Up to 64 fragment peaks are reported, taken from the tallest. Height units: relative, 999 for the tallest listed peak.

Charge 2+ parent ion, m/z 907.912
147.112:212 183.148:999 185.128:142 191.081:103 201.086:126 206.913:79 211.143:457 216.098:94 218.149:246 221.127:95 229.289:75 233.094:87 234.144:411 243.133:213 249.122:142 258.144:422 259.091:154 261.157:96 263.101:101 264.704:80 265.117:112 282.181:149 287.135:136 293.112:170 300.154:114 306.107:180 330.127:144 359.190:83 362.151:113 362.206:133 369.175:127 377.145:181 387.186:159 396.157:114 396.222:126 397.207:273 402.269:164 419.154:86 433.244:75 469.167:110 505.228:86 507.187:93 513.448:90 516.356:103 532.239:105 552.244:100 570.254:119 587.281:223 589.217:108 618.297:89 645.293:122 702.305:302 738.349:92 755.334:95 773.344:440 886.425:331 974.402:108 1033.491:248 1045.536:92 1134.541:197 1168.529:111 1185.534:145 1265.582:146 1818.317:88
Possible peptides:
1) SGIEYMTFLADW(kyn)YSK 90%
Elemental formula: C84H119N17O26S
Matched intensity: 43%
Bond coverage: 12 of 14
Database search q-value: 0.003
Protein: Deoxyhypusine synthase (Fjoh_2810, A5FG35)
Position in protein: 212-226
Marked peaks: y6 at 773.34, b3 at 258.14, y2 at 234.14, y7 at 886.43, y5 at 702.31, y3 at 397.21, y8 at 1033.49, y4 at 587.28, y1 at 147.11, y9 at 1134.54, ADW(kyn) internal at 377.15, b4 at 387.19, y10 at 1265.58, TFL internal at 362.21, b4-H2O at 369.18, y4-NH3 at 570.25, GIE internal at 300.15, YMT internal at 396.16, DW(kyn)Y internal at 469.17, b5-H2O at 532.24, y6-H2O at 755.33, a4 at 359.19, TFLA internal at 433.24

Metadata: The sample was obtained from Flavobacterium johnsoniae UW101. Recorded for this sample: strain: UW101; material: soluble fraction; extract: SDS-PAGE gel bands, trypsin digest. Proteins were proteolysed with trypsin. Acquired on Orbitrap Fusion Lumos.